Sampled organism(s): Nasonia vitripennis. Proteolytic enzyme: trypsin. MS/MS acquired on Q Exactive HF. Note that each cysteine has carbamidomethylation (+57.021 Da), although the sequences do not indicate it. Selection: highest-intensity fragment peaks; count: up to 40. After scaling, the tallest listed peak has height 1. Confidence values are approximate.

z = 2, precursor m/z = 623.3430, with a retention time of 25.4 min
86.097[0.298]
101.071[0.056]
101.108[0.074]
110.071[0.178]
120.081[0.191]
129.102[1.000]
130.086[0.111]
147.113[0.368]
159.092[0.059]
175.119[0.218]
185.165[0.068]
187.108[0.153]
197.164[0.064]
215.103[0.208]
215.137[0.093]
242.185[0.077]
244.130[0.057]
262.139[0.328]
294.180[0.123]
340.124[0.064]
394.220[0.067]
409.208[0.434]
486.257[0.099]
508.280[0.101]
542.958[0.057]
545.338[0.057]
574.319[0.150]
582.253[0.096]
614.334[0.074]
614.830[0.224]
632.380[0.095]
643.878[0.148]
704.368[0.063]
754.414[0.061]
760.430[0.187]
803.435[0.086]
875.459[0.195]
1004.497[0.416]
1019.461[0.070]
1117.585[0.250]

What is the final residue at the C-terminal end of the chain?
The residue is arginine (R).

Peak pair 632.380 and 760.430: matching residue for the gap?
The observed gap, 128.050, agrees with the residue mass of glutamine (Q), 128.059.

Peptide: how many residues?
A total of 11 residues.

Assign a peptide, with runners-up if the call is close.
#1 KLEDQSSAVLR (confidence 0.99)

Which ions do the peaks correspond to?
imm L/I (86.097) | imm Q (101.071) | a1 (101.108) | y1 (175.119) | b2 (242.185) | b4 (486.257) | y5 (545.338) | precursor-H2O 2+ (614.334) | precursor-NH3 2+ (614.830) | y6 (632.380) | y7 (760.430) | y8 (875.459) | y9 (1004.497) | y10 (1117.585)

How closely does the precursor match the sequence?
The calculated value is m/z 623.3435, and the resulting error is -0.8 ppm.